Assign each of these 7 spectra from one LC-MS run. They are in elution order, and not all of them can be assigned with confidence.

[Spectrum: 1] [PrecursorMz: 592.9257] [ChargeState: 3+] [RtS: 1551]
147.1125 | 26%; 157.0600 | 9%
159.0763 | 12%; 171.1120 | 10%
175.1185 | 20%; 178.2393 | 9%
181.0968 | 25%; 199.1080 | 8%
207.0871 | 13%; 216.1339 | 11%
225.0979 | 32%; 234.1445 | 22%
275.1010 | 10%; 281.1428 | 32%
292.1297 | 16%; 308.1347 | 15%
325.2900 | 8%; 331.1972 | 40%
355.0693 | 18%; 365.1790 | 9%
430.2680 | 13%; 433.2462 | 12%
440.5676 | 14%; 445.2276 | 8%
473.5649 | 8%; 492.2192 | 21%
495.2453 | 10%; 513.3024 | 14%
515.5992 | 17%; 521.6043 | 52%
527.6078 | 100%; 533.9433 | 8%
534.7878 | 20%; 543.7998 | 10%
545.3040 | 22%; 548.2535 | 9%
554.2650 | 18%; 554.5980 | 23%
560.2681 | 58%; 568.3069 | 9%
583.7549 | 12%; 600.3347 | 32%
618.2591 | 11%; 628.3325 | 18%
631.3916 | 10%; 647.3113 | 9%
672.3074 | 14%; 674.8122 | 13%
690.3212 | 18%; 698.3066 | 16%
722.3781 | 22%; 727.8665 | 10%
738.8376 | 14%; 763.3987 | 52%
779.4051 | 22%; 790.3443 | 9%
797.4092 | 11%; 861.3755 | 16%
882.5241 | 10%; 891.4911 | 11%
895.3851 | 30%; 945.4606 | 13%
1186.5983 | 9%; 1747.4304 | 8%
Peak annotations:
147.1125 → y1+ +K
234.1445 → y2+ +S
331.1972 → y3+ +P
698.3066 → y6+ +SLS(ph)
861.3755 → y7+ +Y
225.0979 → b2+ +HS
216.1339 → y2-H2O+
513.3024 → y5-H3PO4+
600.3347 → y6-H3PO4+
763.3987 → y7-H3PO4+
891.4911 → y8-H3PO4+
545.3040 → y10-H3PO4++
207.0871 → b2-H2O+
308.1347 → b3-H2O+
492.2192 → b5-H3PO4+
690.3212 → b7-H3PO4+
560.2681 → prec-H3PO4+++
Rank 1: HSTPS(ph)PTKYSLS(ph)PSK
P(correct): 50%
Other contenders: HST(ph)PSPTKYSLS(ph)PSK, 45%
The site of the modification is ambiguous.
Observed mass: 1775.755 Da

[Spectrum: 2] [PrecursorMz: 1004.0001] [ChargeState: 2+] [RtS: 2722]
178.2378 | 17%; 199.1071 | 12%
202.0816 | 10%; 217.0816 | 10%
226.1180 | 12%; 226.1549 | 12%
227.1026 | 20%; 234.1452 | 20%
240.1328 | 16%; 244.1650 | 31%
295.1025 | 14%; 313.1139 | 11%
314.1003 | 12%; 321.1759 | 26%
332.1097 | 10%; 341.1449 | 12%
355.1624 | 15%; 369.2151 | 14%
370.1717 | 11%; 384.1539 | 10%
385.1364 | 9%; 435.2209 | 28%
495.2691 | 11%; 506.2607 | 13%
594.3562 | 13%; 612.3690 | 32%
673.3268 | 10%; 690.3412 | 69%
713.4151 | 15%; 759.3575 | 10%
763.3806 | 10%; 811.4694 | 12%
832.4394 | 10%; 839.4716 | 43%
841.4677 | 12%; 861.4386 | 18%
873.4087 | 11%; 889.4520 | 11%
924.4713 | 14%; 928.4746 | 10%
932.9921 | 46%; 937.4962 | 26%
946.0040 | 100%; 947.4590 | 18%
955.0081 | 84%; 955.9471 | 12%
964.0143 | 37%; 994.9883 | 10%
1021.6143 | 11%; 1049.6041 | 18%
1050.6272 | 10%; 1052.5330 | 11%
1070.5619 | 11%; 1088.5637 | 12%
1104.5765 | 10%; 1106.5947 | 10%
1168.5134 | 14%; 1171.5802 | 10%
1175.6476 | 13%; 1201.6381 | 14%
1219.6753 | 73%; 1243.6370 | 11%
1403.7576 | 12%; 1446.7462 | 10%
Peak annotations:
234.1452 → y2+ +SK
321.1759 → y3+ +S
435.2209 → y4+ +N
506.2607 → y5+ +A
690.3412 → y7+ +PS
1168.5134 → y11+
947.4590 → y19++
839.4716 → b9+
1049.6041 → b11+ +PL
673.3268 → y7-NH3+
759.3575 → y8-H3PO4+
1070.5619 → y11-H3PO4+
1219.6753 → b13-H3PO4+
1403.7576 → b15-H3PO4+
1021.6143 → a11+
955.0081 → prec-H3PO4++
994.9883 → prec-H2O++
370.1717 → int. PSAN
Rank 1: LGGPSASLRPLTS(ph)PSANSSK
P(correct): 85%
Other contenders: none
Formula: C81H140N25O32P; Cleavages seen: 8 of 19; Observed mass: 2005.986 Da

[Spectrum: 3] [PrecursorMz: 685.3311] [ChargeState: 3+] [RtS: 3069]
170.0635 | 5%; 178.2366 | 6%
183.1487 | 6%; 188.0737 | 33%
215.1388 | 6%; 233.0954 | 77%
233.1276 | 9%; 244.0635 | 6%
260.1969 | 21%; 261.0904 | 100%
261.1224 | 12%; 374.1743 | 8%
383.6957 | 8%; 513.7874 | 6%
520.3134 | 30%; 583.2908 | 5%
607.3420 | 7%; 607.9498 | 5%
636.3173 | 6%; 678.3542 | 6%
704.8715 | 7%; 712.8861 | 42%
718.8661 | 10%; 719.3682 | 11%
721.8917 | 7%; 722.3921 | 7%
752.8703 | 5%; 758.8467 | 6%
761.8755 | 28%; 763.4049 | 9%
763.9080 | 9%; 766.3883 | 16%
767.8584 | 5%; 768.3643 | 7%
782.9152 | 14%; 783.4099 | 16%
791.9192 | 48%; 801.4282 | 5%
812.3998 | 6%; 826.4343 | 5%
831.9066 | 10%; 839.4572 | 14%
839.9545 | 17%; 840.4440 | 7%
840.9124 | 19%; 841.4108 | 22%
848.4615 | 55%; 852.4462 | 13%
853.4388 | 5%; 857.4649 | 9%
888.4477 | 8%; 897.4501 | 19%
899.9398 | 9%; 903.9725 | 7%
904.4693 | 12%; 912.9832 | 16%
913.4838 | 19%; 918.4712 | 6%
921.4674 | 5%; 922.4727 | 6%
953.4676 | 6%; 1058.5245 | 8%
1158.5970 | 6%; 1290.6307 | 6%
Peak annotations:
260.1969 → y2+ +LK
520.3134 → y4+ +PY
607.3420 → y5+ +S
852.4462 → y8+ +GST
761.8755 → y13++
812.3998 → y14++ +T
840.9124 → y15++ +G
897.4501 → y16++ +L
261.0904 → b2+ +ME
374.1743 → b3+ +L
921.4674 → y9-H3PO4+
1058.5245 → y10-H3PO4+
712.8861 → y13-H3PO4++
752.8703 → y13-H2O++
763.4049 → y14-H3PO4++
791.9192 → y15-H3PO4++
831.9066 → y15-H2O++
848.4615 → y16-H3PO4++
888.4477 → y16-H2O++
912.9832 → y17-H3PO4++
953.4676 → y17-NH3++
233.0954 → a2+
233.1276 → int. PY-CO
261.1224 → int. PY
763.9080 → y14-H3PO4++ isotope
841.4108 → y15++ isotope
913.4838 → y17-H3PO4++ isotope
922.4727 → y9-H3PO4+ isotope
Rank 1: MELGTPLRHS(ph)GSTSPYLK
P(correct): 95%
Other contenders: none
Formula: C86H141N24O30PS; Cleavages seen: 8 of 17; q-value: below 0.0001; Observed mass: 2052.971 Da

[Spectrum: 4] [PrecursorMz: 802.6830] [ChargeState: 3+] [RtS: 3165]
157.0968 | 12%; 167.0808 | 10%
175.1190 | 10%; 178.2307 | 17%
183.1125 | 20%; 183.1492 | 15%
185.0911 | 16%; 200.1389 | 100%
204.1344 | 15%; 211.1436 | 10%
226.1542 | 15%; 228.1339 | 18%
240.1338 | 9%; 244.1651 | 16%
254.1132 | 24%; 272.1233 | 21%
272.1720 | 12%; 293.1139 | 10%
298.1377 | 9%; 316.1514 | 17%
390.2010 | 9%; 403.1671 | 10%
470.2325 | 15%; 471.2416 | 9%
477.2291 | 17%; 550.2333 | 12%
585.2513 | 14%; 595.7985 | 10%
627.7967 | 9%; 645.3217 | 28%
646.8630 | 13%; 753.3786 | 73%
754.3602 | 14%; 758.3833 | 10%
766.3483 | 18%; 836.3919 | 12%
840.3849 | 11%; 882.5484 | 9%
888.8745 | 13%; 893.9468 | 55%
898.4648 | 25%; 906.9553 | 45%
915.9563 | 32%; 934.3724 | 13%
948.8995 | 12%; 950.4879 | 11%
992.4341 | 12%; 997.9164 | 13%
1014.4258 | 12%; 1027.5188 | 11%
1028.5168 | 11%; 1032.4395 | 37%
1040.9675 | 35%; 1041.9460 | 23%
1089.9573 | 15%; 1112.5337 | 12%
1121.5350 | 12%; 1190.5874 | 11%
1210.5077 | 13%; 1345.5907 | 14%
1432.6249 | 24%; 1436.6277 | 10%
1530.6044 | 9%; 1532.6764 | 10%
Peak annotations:
204.1344 → y2+ +GK
390.2010 → y4+ +GE
477.2291 → y5+ +S
645.3217 → y7+ +PA
1530.6044 → y15+
888.8745 → y17++ +FV
997.9164 → y19++ +SM
1089.9573 → y21++ +PS
228.1339 → b2+ +NL
316.1514 → y3-NH3+
1028.5168 → y11-H3PO4+
1345.5907 → y14-H3PO4+
1432.6249 → y15-H3PO4+
766.3483 → y16-H3PO4++
992.4341 → y20-H3PO4++
1032.4395 → y20-H2O++
1040.9675 → y21-H3PO4++
200.1389 → a2+
254.1132 → int. PSS-H2O
272.1233 → int. PSS
403.1671 → int. PSSM
550.2333 → int. PSSMF
Rank 1: NLPSSMFVSSDDASRS(ph)PASGEGK
P(correct): 80%
Other contenders: NLPSSMFVSSDDAS(ph)RSPASGEGK, 15%
The site of the modification is ambiguous.
Observed mass: 2405.027 Da

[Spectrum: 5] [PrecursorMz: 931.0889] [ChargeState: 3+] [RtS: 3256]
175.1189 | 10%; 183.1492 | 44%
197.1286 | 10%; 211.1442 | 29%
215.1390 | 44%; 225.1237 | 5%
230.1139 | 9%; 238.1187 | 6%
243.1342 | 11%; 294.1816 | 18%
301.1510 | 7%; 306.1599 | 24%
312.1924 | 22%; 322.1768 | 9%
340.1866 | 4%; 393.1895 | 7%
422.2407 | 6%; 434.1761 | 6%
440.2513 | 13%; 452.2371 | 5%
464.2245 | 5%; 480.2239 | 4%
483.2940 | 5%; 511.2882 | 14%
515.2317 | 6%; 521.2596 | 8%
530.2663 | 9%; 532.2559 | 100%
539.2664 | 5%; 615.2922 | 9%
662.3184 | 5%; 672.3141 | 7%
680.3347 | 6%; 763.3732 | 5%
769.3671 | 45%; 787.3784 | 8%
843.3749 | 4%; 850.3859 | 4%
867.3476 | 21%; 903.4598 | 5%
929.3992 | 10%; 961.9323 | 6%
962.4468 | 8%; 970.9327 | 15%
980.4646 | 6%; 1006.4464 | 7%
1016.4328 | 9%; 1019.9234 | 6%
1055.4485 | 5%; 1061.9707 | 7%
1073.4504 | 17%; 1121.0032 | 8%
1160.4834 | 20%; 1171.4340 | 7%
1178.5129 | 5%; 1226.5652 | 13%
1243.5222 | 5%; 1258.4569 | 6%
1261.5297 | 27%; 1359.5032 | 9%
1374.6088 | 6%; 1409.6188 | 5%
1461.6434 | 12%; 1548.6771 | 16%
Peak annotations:
175.1189 → y1+ +R
306.1599 → y2+ +M
532.2559 → y4+ +PE
867.3476 → y7+ +PGT(ph)
434.1761 → y7++
1171.4340 → y10+ +GSC(cam)
1258.4569 → y11+ +S
1359.5032 → y12+ +T
1019.9234 → y19++
1055.4485 → y20++ +A
243.1342 → b2+ +EL
340.1866 → b3+ +P
515.2317 → y4-NH3+
615.2922 → y5-H3PO4+
672.3141 → y6-H3PO4+
769.3671 → y7-H3PO4+
929.3992 → y8-H3PO4+
1016.4328 → y9-H3PO4+
1073.4504 → y10-H3PO4+
1160.4834 → y11-H3PO4+
1261.5297 → y12-H3PO4+
1374.6088 → y13-H3PO4+
1461.6434 → y14-H3PO4+
1548.6771 → y15-H3PO4+
843.3749 → y16-H3PO4++
970.9327 → y19-H3PO4++
1006.4464 → y20-H3PO4++
1121.0032 → y22-H3PO4++
225.1237 → b2-H2O+
322.1768 → b3-H2O+
215.1390 → a2+
312.1924 → a3+
183.1492 → int. LP-CO
211.1442 → int. LP
230.1139 → int. TQ
301.1510 → int. TQA
393.1895 → int. PSAH
440.2513 → int. PLTQ
480.2239 → int. PSAHS
511.2882 → int. PLTQA
Rank 1: ELPLTQAPSAHSSITSGSC(cam)PGT(ph)PEMR
P(correct): 99%
Other contenders: none
Formula: C112H184N33O44PS2; Cleavages seen: 11 of 25; Observed mass: 2790.245 Da

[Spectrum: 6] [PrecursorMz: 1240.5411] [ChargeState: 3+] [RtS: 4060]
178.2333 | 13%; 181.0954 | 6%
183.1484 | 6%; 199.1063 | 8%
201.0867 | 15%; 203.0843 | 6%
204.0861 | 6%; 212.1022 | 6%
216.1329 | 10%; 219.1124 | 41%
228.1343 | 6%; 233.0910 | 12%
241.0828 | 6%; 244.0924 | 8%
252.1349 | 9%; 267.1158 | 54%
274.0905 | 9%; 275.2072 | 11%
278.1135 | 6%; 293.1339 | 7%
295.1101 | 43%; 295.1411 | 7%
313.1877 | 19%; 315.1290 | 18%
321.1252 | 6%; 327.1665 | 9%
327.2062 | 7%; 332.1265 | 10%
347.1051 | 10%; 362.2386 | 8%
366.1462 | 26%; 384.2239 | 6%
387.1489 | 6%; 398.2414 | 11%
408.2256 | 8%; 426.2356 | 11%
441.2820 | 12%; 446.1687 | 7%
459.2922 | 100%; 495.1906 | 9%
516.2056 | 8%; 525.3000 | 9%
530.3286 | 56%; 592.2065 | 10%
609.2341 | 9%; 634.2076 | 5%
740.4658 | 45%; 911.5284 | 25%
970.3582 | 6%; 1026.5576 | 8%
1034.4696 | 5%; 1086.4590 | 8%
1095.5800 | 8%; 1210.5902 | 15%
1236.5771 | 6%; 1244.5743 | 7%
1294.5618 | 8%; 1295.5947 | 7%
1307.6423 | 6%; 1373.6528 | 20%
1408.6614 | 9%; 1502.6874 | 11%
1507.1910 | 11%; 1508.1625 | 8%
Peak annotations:
275.2072 → y2+ +KK
362.2386 → y3+ +S
459.2922 → y4+ +P
530.3286 → y5+ +A
740.4658 → y7+ +PI
911.5284 → y9+ +GN
1026.5576 → y10+ +D
295.1101 → b2+ +YM
366.1462 → b3+ +A
495.1906 → b4+ +E
609.2341 → b5+ +N
441.2820 → y4-H2O+
1095.5800 → y11-H3PO4+
1507.1910 → y28-H3PO4++
592.2065 → b5-NH3+
267.1158 → a2+
181.0954 → int. PT-H2O
199.1063 → int. PT
201.0867 → int. AE
203.0843 → int. MA
212.1022 → int. NP
216.1329 → int. SK
228.1343 → int. VQ
244.0924 → int. EN
313.1877 → int. PSK
315.1290 → int. AEN
327.1665 → int. PTAG
332.1265 → int. MAE
384.2239 → int. GVVQ
387.1489 → int. QEE
426.2356 → int. PTAGV
446.1687 → int. MAEN
525.3000 → int. PTAGVV
Rank 1: YMAENPTAGVVQEEEEDNLEYDS(ph)DGNPIAPSKK
P(correct): 99%
Other contenders: none
Formula: C154H236N39O64PS; Cleavages seen: 11 of 32; Observed mass: 3718.601 Da

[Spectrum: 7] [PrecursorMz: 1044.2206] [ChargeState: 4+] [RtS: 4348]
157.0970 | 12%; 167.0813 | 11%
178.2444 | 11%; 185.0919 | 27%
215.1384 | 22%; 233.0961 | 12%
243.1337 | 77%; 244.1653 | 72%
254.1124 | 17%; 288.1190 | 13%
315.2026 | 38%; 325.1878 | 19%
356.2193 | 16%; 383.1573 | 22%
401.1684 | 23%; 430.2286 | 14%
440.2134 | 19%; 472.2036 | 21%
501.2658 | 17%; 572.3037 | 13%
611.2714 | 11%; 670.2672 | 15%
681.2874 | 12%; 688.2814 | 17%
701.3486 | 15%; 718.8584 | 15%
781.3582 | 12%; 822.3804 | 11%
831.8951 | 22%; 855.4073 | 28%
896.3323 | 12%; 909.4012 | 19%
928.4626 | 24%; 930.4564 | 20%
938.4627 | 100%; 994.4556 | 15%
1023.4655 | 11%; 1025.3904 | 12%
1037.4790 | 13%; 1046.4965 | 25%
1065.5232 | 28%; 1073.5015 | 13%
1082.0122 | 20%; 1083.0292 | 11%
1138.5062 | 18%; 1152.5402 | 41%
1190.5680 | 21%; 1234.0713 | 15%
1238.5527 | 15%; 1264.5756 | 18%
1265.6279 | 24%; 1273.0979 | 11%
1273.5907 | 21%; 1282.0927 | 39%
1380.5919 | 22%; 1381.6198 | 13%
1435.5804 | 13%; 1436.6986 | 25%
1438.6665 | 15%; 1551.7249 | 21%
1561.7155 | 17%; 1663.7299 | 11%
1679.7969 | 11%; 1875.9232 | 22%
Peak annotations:
244.1653 → y2+ +PK
315.2026 → y3+ +A
430.2286 → y4+ +D
501.2658 → y5+ +A
572.3037 → y6+ +A
701.3486 → y7+ +E
928.4626 → y9+ +NI
1065.5232 → y10+ +H
1436.6986 → y14+
718.8584 → y14++
822.3804 → y24+++
243.1337 → b2+ +IE
356.2193 → b3+ +L
1380.5919 → b12+
1273.0979 → y25-NH3++
215.1384 → a2+
288.1190 → int. SEA
325.1878 → int. LPN
401.1684 → int. PSSE
472.2036 → int. PSSEA
1273.5907 → y25-NH3++ isotope
Rank 1: IELPNS(ph)TSTEVEMTPSSEASEPVQNGNLSHNIEAADAPK
P(correct): 20%
Other contenders: IELPNSTS(ph)TEVEMTPSSEASEPVQNGNLSHNIEAADAPK, 20%; IELPNSTSTEVEMT(ph)PSSEASEPVQNGNLSHNIEAADAPK, 15%; IELPNST(ph)STEVEMTPSSEASEPVQNGNLSHNIEAADAPK, 10%
The site of the modification is ambiguous.
Observed mass: 4172.853 Da

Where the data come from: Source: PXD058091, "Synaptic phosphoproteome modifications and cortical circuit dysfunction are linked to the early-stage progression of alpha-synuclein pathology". Sample from Mus musculus. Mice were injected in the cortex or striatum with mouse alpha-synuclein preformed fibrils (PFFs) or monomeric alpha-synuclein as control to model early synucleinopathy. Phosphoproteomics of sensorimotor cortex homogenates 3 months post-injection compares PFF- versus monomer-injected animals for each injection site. The proteins had been digested by trypsin. Acquisition details: instrument Orbitrap Fusion Lumos, fragmentation HCD.